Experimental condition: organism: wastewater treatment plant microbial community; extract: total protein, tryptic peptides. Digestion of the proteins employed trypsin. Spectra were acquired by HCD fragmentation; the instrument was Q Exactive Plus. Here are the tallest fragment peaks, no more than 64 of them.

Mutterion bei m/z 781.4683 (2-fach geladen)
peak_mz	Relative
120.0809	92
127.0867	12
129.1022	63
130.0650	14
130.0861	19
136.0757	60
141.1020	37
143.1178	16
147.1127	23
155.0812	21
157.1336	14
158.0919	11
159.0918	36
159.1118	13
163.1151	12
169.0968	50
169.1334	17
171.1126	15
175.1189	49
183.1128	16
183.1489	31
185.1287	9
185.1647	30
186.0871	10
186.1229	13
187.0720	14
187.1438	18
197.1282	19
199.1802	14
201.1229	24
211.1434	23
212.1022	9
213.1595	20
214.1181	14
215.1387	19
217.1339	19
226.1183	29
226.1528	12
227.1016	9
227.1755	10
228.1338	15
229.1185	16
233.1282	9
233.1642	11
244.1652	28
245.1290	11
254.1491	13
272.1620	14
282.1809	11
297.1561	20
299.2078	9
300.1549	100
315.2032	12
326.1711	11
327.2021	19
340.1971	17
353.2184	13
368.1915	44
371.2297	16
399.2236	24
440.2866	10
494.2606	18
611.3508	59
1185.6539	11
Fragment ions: 147.1127 y1+ +K, 244.1652 y2+ +P, 315.2032 y3+ +A, 611.3508 y7+, 187.0720 b2+ +AD, 300.1549 b3+ +L, 399.2236 b4+ +V, 129.1022 y1-H2O+, 130.0861 y1-NH3+, 226.1528 y2-H2O+, 272.1620 a3+, 371.2297 a4+, 214.1181 internal GGV, 226.1183 internal PGA, 228.1338 internal IGG, 297.1561 internal PGAA, 327.2021 internal VIGG, 368.1915 internal PGAAA
Top candidate: ADLVIGGVLIPGAAAPK
Confidence in the match: 90%
Modifications: none
Molecular formula: C72H124N18O20
Monoisotopic mass: 1560.9239 Da
Error: -1.2 ppm
Intensity explained: 36%
Precursor neutral mass: 1560.922 Da
Order not fixed by the main ion series: A1-D2, I5-I10, P11-A14